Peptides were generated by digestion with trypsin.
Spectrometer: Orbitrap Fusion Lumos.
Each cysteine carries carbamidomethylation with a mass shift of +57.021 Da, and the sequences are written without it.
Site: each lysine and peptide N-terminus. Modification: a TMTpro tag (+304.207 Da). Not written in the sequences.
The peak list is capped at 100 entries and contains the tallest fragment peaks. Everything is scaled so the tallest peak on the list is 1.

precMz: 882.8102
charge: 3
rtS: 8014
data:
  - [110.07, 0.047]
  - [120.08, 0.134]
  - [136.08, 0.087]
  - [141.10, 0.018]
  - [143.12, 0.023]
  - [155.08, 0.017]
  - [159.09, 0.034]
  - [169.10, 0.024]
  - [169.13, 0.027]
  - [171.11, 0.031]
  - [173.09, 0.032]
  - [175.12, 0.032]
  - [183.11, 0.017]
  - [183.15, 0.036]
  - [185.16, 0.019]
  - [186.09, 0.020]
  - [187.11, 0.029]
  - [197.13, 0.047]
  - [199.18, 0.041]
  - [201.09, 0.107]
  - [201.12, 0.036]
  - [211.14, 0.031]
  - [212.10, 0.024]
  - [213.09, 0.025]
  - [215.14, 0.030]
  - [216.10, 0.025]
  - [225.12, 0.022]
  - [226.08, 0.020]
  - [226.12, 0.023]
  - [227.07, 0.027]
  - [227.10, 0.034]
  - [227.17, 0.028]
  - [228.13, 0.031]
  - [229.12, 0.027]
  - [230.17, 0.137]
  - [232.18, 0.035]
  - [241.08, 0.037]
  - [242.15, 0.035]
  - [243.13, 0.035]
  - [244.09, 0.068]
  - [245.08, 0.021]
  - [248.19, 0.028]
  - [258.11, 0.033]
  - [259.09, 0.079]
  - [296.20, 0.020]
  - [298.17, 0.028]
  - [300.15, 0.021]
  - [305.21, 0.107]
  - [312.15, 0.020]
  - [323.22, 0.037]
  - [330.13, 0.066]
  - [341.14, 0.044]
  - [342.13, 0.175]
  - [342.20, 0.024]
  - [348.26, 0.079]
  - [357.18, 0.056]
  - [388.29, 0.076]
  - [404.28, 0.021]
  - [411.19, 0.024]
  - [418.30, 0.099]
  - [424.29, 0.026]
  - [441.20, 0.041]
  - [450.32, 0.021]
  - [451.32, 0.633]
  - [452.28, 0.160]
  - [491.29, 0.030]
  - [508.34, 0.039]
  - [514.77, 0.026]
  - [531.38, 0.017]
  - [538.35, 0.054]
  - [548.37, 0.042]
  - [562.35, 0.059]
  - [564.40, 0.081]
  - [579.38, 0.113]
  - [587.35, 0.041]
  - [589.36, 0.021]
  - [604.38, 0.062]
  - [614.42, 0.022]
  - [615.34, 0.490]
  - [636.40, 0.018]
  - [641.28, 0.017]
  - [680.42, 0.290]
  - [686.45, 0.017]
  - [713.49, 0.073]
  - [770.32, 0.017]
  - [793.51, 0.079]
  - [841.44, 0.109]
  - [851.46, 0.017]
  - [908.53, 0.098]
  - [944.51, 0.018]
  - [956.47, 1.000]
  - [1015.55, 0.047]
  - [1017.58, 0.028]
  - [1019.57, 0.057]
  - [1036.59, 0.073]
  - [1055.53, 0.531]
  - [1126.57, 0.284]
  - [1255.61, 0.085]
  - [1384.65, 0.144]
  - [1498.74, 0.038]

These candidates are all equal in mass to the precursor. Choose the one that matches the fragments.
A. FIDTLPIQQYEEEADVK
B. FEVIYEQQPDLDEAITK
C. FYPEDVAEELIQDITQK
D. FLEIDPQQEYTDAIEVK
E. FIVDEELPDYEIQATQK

C, FYPEDVAEELIQDITQK. Count the b and y ions that match: 2 for A, 2 for B, 14 for C, 3 for D and 4 for E.

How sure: 0.99
Fragment annotation: y1 = 451.32, y2 = 579.38, y3 = 680.42, y4 = 793.51, y5 = 908.53, y6 = 1036.59, b1 = 452.28, b2 = 615.34, b4 = 841.44, b5 = 956.47, b6 = 1055.53, b7 = 1126.57, b8 = 1255.61, b9 = 1384.65, y2-NH3 = 562.35, y6-NH3 = 1019.57, a1 = 424.29, a2 = 587.35, int VA-CO = 143.12, int VA = 171.11, int AE-CO = 173.09, int IT-H2O = 197.13, int LI-CO = 199.18, int AE = 201.09, int DI-CO = 201.12, int IT = 215.14, int QD-CO = 216.10, int EL-H2O = 225.12, int ED-H2O = 227.07, int PE = 227.10, int LI = 227.17, int DI = 229.12, int EE-H2O = 241.08, int IQ = 242.15, int EL = 243.13, int QD = 244.09, int ED = 245.08, int EE = 259.09, int VAE = 300.15, int AEE = 330.13, int PED = 342.13, int IQD = 357.18, int PEDV = 441.20, int PEDVAE = 641.28, imm. F = 120.08, imm. Y = 136.08, whole tag = 305.21